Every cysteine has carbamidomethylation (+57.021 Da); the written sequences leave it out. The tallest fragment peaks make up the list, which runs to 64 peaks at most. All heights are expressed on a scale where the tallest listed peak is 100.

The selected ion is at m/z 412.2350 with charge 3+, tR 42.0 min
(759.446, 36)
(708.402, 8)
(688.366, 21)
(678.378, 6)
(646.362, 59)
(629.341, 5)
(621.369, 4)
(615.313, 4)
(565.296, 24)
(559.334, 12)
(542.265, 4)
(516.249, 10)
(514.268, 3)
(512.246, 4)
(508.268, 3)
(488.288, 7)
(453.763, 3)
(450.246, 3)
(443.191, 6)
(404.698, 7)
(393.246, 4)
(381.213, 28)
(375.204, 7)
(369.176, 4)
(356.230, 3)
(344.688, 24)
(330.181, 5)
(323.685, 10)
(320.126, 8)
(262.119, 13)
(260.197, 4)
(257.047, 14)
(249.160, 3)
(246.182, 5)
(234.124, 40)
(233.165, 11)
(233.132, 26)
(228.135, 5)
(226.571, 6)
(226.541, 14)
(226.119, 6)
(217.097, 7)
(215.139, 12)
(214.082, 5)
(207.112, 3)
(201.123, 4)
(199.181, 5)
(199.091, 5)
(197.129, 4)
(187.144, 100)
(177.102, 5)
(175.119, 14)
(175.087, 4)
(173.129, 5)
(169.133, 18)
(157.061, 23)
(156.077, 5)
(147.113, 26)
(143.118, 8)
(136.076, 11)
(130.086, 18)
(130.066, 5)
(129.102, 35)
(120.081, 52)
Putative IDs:
- TLNFLSANAKR: firm, 99%
Mods: none; Molecular formula: C54H91N17O16; Theoretical neutral mass: 1233.6830 Da; Mass error: +0.2 ppm; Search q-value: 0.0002; Precursor neutral mass: 1233.683 Da; Order not fixed by the main ion series: T1-L2, N8-K10
Identified fragments:
175.119 y1 +R
488.288 y4 +NAK
559.334 y5 +A
646.362 y6 +S
323.685 y6^2
759.446 y7 +L
453.763 y8^2 +F
215.139 b2 +TL
629.341 y6-NH3
197.129 b2-H2O
187.144 a2
375.204 int. LNF
120.081 Imm-F

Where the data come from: The analysed material came from Fervidobacterium pennivorans DSM 9078. Conditions of this sample: strain: DSM 9078; genome: CP003260. The protein sample was treated with trypsin for digestion. MS/MS acquired on Orbitrap Exploris 480.